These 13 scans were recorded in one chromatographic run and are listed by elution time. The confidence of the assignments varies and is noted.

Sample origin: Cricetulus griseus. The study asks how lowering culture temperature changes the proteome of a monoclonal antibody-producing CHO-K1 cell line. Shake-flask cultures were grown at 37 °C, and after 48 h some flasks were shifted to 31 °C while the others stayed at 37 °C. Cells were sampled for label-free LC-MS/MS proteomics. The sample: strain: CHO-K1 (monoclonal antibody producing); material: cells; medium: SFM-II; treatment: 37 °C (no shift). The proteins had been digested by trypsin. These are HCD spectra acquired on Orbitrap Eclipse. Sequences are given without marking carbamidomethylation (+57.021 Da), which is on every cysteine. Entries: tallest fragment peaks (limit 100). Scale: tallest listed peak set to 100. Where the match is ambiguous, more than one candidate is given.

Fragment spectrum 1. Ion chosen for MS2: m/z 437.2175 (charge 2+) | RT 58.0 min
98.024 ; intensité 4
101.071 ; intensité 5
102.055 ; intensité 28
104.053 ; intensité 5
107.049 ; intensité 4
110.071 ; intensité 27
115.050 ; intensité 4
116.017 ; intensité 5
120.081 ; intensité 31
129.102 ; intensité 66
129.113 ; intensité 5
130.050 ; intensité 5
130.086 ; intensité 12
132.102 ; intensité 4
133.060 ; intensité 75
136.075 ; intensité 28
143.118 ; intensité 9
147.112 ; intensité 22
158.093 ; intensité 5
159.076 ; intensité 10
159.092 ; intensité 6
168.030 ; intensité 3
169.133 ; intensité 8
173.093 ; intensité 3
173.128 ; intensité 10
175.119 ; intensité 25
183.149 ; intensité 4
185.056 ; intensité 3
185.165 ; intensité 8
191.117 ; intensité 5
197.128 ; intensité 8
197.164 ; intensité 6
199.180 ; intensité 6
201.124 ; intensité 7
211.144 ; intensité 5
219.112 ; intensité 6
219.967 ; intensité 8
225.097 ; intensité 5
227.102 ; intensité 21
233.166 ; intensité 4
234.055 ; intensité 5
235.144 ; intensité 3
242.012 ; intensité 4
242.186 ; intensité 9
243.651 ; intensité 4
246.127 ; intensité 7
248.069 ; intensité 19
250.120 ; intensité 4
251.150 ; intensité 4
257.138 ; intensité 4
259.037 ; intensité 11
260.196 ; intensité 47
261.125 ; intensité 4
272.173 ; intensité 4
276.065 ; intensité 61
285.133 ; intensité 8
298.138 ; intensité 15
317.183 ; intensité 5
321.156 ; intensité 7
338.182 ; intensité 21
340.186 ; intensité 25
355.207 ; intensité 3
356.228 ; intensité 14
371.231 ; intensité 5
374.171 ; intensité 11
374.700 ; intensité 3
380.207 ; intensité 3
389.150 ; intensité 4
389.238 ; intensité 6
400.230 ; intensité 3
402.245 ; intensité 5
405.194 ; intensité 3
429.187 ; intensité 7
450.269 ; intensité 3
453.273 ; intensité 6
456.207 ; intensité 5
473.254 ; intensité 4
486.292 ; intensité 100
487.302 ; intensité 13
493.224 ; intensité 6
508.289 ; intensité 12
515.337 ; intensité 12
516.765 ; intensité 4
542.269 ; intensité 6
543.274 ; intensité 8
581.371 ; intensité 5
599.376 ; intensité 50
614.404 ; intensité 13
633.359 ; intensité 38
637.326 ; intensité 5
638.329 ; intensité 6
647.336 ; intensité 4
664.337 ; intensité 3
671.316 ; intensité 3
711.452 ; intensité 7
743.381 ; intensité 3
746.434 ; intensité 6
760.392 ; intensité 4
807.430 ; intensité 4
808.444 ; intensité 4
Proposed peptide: EPGNSELK
Confidence: 50%
Fragment assignments: a1+ (102.06), y1-H2O+ (129.10), y1-NH3+ (130.09), y1+ (147.11), b2+ (227.10), y2-H2O+ (242.19), y2+ (260.20), y3-H2O+ (371.23), y3+ (389.24), y6+ (647.34)

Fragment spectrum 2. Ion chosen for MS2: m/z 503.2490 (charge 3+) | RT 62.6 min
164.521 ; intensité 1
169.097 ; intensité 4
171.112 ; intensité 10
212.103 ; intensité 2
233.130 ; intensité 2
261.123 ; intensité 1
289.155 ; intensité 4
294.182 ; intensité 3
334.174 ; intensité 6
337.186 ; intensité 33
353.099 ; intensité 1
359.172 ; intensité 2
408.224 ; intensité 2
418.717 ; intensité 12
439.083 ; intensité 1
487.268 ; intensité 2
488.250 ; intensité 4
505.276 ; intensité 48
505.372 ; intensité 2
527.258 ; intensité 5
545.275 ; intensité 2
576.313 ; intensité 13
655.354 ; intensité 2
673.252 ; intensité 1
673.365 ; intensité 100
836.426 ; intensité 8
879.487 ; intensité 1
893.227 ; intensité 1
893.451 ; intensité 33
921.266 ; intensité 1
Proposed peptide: unidentified
A peptide near this m/z would explain some peaks: IGYPAPNFK, 2+, precursor 503.77. Ions: b2+ (171.11), y2+ (294.18), b3+ (334.17), y3+ (408.22), y4+ (505.28), y5+ (576.31), y6+ (673.37), y7+ (836.43), y8+ (893.45)

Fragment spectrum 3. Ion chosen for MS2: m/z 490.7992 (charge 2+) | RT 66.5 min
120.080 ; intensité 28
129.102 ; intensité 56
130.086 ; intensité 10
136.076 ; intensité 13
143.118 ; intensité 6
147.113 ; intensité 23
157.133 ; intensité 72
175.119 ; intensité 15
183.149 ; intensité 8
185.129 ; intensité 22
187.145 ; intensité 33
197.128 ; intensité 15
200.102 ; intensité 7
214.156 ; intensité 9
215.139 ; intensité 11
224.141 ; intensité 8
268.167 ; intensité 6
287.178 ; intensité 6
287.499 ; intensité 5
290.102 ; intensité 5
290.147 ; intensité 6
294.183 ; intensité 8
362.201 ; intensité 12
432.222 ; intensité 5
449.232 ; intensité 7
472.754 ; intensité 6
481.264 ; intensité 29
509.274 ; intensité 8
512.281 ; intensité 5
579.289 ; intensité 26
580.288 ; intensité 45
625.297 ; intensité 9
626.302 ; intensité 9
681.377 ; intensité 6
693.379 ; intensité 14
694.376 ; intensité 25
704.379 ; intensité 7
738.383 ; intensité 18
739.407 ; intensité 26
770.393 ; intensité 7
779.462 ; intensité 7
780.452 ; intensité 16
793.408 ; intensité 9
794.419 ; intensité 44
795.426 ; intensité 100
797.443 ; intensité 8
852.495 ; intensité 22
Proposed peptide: KIGGIFAFK
Confidence: 90%
Precursor mass error: -1.7 ppm
Fragment assignments: imm F (120.08), y1-H2O+ (129.10), y1-NH3+ (130.09), y1+ (147.11), y2+ (294.18), y4+ (512.28), y7+ (739.41), y8+ (852.50)

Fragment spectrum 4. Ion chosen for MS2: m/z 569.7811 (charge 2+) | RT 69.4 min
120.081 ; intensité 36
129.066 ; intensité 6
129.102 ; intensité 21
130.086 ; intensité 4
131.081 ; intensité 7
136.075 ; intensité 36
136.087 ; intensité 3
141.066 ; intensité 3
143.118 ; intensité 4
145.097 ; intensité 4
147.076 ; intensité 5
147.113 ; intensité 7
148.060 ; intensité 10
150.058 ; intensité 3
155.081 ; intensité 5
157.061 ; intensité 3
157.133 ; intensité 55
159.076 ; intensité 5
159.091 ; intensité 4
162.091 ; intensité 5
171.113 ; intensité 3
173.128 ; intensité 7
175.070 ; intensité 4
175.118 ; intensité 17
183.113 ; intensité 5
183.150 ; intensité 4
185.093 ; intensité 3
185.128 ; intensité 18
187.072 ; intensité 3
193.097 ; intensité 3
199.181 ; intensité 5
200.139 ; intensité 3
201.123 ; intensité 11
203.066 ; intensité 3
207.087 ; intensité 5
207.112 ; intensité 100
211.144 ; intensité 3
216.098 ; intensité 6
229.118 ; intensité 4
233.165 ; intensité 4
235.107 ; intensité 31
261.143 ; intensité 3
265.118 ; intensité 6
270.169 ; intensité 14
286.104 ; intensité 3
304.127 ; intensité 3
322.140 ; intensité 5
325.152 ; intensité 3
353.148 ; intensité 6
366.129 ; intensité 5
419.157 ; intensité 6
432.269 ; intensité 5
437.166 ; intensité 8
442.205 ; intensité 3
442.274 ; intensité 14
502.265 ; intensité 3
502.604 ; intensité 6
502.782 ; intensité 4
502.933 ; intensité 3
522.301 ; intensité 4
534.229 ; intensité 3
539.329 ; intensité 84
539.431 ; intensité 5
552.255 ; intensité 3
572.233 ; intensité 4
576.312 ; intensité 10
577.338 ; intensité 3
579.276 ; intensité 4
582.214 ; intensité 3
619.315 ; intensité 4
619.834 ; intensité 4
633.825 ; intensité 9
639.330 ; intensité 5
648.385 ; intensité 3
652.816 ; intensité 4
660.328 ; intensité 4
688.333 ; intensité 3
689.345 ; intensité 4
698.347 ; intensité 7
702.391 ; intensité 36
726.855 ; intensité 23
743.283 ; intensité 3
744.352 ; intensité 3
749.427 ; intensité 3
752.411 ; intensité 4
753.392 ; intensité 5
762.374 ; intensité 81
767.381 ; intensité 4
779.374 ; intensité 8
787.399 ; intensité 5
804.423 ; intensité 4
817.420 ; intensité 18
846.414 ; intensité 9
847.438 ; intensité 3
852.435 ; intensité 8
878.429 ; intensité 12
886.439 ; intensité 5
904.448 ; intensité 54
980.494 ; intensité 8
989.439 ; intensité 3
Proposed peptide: not identified

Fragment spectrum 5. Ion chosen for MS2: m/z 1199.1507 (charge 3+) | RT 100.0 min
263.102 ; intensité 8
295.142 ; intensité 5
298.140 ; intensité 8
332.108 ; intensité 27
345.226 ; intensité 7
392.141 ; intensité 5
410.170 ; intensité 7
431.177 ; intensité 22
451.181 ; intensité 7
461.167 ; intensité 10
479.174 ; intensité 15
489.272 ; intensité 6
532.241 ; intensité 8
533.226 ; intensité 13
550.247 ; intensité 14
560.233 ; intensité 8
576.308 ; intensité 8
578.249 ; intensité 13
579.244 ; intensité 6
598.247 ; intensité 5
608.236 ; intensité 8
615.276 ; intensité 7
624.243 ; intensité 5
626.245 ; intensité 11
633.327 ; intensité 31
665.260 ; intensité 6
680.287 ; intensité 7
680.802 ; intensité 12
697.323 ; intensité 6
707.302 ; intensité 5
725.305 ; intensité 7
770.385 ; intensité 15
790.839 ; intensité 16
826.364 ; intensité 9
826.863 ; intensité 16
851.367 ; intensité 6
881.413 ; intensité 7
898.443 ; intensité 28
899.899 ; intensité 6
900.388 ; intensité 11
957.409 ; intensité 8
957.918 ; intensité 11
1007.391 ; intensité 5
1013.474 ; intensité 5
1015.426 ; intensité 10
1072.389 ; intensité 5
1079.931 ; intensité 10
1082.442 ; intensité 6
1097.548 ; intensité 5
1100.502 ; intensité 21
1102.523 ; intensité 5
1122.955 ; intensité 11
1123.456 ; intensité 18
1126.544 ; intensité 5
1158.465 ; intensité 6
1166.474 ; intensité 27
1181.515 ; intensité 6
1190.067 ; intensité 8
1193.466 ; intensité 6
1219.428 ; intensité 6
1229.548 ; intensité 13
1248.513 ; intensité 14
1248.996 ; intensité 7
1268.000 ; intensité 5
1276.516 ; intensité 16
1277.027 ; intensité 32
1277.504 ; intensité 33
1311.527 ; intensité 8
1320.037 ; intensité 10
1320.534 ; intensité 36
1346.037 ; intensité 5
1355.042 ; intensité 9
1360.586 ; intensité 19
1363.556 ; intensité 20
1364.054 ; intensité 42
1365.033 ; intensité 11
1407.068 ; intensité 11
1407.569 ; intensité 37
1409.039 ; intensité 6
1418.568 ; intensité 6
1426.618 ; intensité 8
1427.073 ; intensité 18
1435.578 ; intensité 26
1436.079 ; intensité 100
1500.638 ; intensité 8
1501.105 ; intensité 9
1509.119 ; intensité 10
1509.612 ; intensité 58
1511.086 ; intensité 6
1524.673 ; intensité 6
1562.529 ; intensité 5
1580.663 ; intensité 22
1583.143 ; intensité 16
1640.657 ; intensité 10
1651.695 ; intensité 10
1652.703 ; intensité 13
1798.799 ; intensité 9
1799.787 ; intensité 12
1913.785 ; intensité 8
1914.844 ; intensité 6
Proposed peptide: unidentified

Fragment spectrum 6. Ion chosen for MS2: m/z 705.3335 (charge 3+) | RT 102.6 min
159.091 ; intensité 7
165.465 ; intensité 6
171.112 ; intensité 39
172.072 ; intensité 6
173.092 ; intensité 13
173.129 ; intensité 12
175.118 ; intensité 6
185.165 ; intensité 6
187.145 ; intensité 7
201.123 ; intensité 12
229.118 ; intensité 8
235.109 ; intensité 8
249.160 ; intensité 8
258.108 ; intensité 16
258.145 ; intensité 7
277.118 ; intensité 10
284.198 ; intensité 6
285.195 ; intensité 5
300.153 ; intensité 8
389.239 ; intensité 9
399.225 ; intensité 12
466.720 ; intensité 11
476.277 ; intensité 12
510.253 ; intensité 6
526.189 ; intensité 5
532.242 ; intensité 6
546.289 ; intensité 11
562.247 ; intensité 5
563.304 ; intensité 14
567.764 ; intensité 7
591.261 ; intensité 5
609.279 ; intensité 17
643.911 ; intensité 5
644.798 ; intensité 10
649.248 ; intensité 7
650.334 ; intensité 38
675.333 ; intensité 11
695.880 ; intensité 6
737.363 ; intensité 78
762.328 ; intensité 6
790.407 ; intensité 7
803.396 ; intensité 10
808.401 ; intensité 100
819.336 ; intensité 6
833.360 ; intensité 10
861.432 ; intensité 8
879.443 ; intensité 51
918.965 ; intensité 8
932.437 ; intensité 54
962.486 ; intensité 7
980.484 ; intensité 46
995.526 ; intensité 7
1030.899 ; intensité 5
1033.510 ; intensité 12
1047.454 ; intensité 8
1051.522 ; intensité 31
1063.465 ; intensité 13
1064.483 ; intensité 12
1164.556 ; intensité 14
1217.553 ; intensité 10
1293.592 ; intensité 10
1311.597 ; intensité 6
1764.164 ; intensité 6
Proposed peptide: no confident match

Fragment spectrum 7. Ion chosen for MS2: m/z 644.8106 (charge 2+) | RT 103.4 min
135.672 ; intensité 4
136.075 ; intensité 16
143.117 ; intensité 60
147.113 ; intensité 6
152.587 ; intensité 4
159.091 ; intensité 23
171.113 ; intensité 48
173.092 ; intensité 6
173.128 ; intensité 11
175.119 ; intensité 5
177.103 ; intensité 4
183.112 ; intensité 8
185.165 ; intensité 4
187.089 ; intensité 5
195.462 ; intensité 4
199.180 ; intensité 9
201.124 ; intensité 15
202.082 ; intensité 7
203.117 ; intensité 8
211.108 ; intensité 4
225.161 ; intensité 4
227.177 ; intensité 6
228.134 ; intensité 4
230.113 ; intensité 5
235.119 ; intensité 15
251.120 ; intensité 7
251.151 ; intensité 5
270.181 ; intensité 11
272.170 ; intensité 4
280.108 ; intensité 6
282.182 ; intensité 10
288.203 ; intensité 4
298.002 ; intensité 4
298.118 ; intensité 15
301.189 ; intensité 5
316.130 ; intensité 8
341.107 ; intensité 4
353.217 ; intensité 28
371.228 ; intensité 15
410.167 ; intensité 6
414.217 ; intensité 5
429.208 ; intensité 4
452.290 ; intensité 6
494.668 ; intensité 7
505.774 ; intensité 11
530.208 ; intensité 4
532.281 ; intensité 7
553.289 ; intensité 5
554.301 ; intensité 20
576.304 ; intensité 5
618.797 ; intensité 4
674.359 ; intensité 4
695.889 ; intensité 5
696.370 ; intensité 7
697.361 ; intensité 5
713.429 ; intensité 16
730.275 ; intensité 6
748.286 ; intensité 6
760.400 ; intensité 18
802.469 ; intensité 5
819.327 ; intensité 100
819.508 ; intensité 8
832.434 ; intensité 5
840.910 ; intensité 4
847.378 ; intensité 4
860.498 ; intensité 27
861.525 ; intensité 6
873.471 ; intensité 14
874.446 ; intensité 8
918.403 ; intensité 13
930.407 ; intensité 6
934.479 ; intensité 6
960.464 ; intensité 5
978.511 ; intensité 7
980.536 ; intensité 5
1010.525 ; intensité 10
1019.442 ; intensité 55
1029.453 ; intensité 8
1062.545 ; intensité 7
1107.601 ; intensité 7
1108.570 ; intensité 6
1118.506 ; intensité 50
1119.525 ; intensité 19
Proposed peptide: none found

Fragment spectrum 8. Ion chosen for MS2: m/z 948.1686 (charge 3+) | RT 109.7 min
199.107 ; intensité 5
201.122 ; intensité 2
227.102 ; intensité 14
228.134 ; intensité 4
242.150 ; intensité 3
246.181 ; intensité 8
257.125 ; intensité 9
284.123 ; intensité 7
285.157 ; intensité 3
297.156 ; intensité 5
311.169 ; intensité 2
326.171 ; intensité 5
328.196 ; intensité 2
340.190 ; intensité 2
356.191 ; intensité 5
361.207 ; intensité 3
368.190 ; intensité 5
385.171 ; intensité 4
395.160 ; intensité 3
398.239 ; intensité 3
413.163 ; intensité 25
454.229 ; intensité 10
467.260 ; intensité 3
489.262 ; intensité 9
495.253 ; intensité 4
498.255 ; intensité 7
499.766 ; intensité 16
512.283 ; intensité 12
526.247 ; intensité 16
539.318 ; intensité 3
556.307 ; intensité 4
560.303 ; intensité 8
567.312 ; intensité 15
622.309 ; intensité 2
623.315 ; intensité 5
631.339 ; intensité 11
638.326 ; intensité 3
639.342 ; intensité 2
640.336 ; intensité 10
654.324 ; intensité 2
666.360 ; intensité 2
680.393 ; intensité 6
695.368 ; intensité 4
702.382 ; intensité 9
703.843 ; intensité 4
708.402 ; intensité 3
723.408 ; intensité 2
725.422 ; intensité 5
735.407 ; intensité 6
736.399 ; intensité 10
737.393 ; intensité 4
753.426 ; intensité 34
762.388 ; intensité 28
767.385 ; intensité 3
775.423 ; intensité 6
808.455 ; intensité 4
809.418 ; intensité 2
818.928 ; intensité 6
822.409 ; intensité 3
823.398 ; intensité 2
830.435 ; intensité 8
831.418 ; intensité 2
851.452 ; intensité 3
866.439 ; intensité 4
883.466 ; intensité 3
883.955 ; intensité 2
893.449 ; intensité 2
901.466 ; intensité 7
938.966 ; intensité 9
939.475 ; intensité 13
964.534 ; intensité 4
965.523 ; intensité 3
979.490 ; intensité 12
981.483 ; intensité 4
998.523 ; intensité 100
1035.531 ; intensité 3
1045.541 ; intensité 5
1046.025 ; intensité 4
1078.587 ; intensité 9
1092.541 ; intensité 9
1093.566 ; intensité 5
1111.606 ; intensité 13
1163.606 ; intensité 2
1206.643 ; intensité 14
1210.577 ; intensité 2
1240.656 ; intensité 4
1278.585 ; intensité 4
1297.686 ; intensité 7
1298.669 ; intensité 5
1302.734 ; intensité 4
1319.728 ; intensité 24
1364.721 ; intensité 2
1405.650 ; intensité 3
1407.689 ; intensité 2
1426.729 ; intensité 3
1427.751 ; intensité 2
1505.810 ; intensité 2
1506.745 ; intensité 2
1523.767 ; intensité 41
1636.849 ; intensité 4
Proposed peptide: no peptide assigned

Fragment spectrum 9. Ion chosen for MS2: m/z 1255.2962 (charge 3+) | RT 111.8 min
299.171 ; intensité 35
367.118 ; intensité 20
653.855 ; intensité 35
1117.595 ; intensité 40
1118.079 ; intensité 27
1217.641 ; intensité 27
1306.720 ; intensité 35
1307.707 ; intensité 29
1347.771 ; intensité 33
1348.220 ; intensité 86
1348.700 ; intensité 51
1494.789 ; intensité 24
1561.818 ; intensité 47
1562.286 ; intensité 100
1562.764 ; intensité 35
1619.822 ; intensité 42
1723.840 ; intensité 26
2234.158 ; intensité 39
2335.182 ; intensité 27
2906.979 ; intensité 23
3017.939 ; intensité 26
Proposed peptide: no reliable match

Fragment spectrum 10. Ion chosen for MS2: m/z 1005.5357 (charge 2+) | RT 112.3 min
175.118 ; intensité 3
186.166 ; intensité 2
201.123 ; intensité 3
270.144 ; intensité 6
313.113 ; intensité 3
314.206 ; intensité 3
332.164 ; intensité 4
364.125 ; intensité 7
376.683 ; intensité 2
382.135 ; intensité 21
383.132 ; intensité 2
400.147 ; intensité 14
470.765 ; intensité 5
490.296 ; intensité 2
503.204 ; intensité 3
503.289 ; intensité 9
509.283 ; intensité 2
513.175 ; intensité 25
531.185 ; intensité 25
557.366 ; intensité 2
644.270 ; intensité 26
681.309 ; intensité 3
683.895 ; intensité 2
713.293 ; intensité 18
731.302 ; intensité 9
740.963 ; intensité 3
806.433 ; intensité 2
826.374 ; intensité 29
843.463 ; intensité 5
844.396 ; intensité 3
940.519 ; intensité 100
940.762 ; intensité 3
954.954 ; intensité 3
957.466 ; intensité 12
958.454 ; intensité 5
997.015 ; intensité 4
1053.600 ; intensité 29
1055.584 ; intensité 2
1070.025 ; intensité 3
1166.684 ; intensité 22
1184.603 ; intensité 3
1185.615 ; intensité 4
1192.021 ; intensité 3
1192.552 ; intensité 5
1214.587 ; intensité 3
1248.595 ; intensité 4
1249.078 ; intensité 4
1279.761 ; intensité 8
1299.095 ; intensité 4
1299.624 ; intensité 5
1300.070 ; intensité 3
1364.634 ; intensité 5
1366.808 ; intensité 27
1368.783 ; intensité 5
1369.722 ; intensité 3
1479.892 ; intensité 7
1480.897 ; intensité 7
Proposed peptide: unknown

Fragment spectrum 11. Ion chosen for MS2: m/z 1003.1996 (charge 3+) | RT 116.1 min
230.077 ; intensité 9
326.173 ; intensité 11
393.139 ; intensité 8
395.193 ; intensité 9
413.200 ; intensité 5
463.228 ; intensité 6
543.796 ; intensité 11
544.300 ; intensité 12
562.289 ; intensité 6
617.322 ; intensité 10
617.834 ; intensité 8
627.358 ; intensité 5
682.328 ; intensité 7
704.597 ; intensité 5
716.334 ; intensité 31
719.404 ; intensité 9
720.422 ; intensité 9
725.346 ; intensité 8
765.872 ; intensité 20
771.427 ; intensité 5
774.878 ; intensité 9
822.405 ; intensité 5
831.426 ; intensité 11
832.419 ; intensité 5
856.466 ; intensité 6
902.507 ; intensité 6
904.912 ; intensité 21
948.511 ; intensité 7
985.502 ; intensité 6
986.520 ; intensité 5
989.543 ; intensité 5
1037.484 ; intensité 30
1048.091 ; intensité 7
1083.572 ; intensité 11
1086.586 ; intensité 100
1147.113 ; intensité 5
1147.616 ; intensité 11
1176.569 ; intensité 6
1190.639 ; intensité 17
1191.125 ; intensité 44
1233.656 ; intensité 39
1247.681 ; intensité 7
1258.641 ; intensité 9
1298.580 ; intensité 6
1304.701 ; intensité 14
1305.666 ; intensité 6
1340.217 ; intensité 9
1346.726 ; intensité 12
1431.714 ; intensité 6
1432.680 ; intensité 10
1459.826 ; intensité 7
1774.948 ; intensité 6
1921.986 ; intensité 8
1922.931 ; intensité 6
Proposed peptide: NVLCVEHGQPVESVLLFPSGGLLVSSGGR
Confidence: 90%
Precursor mass error: +5.7 ppm
Fragment assignments: int PVE (326.17), y5+ (463.23), y12++ (543.80), y12++ isotope (544.30), y6+ (562.29), y13++ (617.32), b13-H2O++ (716.33), b13++ (725.35), b14-H2O++ (765.87), y8-NH3+ (771.43), b14++ (774.88), b15-H2O++ (822.41), b15++ (831.43), y10+ (902.51), y11+ (989.54), b9+ (1037.48), y12+ (1086.59), y23++ (1147.11), y23++ isotope (1147.62), y13+ (1233.66), y14+ (1346.73), b13-NH3+ (1432.68), y15+ (1459.83), b16+ (1774.95), b17+ (1921.99)

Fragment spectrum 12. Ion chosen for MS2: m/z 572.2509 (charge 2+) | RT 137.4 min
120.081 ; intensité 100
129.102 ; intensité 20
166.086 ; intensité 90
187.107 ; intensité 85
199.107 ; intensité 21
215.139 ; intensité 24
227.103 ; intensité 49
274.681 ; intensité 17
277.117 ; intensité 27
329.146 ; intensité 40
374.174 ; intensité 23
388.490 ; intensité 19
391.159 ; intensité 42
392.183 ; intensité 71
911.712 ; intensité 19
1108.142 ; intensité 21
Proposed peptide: LTNHQSHCF
Confidence: 40%
Fragment assignments: imm F (120.08), y1+ (166.09), b2+ (215.14)

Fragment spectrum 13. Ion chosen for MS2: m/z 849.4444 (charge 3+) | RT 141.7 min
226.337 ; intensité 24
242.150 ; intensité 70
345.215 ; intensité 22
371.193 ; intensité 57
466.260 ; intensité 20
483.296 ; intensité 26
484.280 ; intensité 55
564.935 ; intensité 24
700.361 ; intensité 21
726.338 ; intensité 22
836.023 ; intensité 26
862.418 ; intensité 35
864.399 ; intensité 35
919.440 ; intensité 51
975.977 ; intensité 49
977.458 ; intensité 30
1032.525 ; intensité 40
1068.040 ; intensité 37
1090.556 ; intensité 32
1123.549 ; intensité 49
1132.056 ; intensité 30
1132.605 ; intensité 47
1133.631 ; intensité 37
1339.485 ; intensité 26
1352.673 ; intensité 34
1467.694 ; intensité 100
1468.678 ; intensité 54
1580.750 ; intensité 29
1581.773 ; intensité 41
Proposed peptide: GLIQALLDAAIDFDLLEDEESKK
Confidence: 90%
Precursor mass error: -1.9 ppm
Fragment assignments: int IQ (242.15), y3-NH3+ (345.22), int LDAA (371.19), b5-NH3+ (466.26), b5+ (483.30), y7+ (864.40), y16++ (919.44), y17++ (975.98), y18++ (1032.53), y19++ (1068.04), y9+ (1090.56), y20-NH3++ (1123.55), y20++ (1132.06), y11+ (1352.67), y12+ (1467.69), y13+ (1580.75)